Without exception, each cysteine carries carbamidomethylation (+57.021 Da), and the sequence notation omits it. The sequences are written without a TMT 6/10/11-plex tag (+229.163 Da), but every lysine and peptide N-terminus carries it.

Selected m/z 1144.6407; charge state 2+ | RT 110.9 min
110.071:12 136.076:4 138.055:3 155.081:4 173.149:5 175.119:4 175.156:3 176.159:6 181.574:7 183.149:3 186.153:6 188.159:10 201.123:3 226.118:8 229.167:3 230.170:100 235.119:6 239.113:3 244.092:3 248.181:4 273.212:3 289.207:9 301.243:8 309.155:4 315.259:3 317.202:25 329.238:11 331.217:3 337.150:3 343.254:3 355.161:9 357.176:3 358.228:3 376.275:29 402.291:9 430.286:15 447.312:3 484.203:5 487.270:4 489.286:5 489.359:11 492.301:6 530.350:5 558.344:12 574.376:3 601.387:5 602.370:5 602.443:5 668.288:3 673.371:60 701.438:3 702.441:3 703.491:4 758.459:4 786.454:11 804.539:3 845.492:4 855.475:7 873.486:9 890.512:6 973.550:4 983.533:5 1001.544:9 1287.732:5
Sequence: SLQDLSQPGAEETTLLK
Certainty: near certain
PTMs: only the fixed ones | Molecular formula: C94[13C]8H172N22[15N]2O34 | Precursor mass error: -0.4 ppm | Intensity explained: 70% | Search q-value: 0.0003 | Source protein: MKIAA0297 protein (Tecpr2, Q6ZQE1) | Residues: 800-816 | Order not fixed by the main ion series: P8-E12
Annotation: 376.275 (y1) | 489.359 (y2) | 602.443 (y3) | 703.491 (y4) | 804.539 (y5) | 1287.732 (y10) | 317.202 (b1) | 430.286 (b2) | 558.344 (b3) | 673.371 (b4) | 786.454 (b5) | 873.486 (b6) | 1001.544 (b7) | 855.475 (b6-18) | 983.533 (b7-18) | 289.207 (a1) | 402.291 (a2) | 530.350 (a3) | 758.459 (a5) | 845.492 (a6) | 973.550 (a7) | 155.081 (internal-PG) | 201.123 (internal-LS) | 226.118 (internal-QP) | 244.092 (internal-QD) | 355.161 (internal-PGAE) | 357.176 (internal-LQD) | 484.203 (internal-PGAEE) | 230.170 (whole tag)

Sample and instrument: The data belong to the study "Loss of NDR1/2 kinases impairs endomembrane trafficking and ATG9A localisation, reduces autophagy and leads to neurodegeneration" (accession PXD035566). Sample organism: Mus musculus. Recorded for this sample: strain: C57BL/6J background; material: hippocampus; time: postnatal day 20; extract: total proteome (phospho-enrichment flow-through), high-pH reversed-phase fraction; tmt mix: 5 control and 5 Ndr1/2 double knockout hippocampi; fraction: high-pH fraction 4. Digestion was done with trypsin. Tandem mass spectra were obtained on Orbitrap Eclipse by means of HCD fragmentation.